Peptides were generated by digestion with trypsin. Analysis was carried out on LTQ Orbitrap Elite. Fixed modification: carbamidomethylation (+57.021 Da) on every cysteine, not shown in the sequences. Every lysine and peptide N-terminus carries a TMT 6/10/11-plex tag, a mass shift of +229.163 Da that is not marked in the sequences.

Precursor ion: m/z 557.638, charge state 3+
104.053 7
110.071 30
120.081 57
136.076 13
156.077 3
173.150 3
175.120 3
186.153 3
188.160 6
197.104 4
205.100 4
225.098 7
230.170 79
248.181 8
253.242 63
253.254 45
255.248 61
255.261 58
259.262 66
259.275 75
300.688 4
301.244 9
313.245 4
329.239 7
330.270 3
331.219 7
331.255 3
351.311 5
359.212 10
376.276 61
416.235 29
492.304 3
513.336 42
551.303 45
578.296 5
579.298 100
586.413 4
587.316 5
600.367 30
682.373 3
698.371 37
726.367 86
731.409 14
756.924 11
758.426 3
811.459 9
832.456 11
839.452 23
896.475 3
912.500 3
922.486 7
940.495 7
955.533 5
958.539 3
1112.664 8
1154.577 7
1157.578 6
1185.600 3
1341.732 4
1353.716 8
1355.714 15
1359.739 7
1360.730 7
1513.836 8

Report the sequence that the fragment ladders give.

Precursor: m/z 557.638; charge: 3+; neutral mass: 1669.892 Da.

y ladder from the C-terminus, baseline water + proton = 19.018:
y1 376.276: +357.258 = K(+229.16)
y2 513.336: +137.060 = H
y3 600.367: +87.031 = S
y4 731.409: +131.042 = M
y5 832.456: +101.047 = T
MH+ - last y ion: 838.44 = a gap of unknown composition

Here is the b series, read from the N-terminus and starting from a proton (1.007):
b1 359.212: +358.205 = E with the terminal +229.16
b2 416.235: +57.023 = G
b3 579.298: +163.063 = Y
b4 726.367: +147.069 = F
b5 839.452: +113.085 = L/I
b6 940.495: +101.043 = T

So the match is EGYFITMSHK, and its mass works out to 1669.890 Da. Caveat: nothing in these steps tells L from I.

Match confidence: 99%
Annotation:
104.053	immonium M
110.071	immonium H
120.081	immonium F
136.076	immonium Y
197.104	internal SH-CO
225.098	internal SH
230.170	intact tag
300.688	y3 2+
331.219	a1
359.212	b1
376.276	y1
416.235	b2
513.336	y2
551.303	a3
579.298	b3
600.367	y3
698.371	a4
726.367	b4
731.409	y4
811.459	a5
832.456	y5
839.452	b5
912.500	a6
922.486	b6-H2O
940.495	b6